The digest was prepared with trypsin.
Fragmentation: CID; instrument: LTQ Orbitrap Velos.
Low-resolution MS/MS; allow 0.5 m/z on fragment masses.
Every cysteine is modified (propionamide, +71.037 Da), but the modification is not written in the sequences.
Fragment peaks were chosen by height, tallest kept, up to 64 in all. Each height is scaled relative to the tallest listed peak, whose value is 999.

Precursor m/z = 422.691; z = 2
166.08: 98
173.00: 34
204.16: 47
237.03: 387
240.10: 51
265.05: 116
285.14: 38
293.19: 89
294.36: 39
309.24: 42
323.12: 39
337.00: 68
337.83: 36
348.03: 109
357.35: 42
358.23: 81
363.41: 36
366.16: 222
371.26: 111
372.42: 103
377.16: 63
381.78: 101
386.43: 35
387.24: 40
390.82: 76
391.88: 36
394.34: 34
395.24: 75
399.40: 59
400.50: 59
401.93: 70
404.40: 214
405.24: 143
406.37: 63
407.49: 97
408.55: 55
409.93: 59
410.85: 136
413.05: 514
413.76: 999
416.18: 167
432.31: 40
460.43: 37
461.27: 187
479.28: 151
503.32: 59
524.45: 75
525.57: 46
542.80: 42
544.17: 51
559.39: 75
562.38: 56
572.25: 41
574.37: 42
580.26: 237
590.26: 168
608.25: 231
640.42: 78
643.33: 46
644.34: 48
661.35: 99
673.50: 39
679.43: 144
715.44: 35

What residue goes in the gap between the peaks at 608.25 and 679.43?
The separation is 71.18, consistent with alanine (A) at residue mass 71.04.

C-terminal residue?
M, methionine.

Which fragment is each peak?
y1 +M(ox) 166.08
y2 +A 237.03
y5 +TIE 580.26
b2 +TY 265.05
b5 +TIE 608.25
b6 +A 679.43
b4-H2O 461.27
b5-H2O 590.26
b6-H2O 661.35
y3 or b3 366.16
b4 or y4 479.28
parent-H2O 2+ 413.76

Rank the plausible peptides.
1) TYTIEAM(ox) (confidence 98%)

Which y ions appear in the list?
y1, y2 and y5.

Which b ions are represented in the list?
b2, b5 and b6.